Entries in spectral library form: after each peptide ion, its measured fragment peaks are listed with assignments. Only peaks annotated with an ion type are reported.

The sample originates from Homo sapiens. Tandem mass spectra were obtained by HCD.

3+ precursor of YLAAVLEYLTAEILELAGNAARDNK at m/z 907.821
136.076 92 immonium Y
242.150 24 int(AAV)
243.133 27 int(LE)
249.159 100 a2
256.166 23 int(LAA)
261.156 16 y2
277.154 84 b2
302.135 15 int(TAE)
314.147 10 int(AGNA)
348.191 72 b3
391.233 15 a4
406.196 36 int(LEY)
415.219 21 int(LTAE)
419.230 39 b4
490.301 16 a5
518.298 10 b5
603.324 16 y5
834.454 10 y16-H2O^2
843.455 17 y16^2
845.423 50 y8
899.992 24 y17^2
916.457 42 y9
981.520 21 y18^2
1029.552 33 y10
1102.592 23 y20^2
1158.592 35 y11
1223.165 24 y23^2
1271.665 58 y12
1384.771 31 y13
1513.807 32 y14
1584.827 56 y15
1685.901 28 y16
Certainty: very high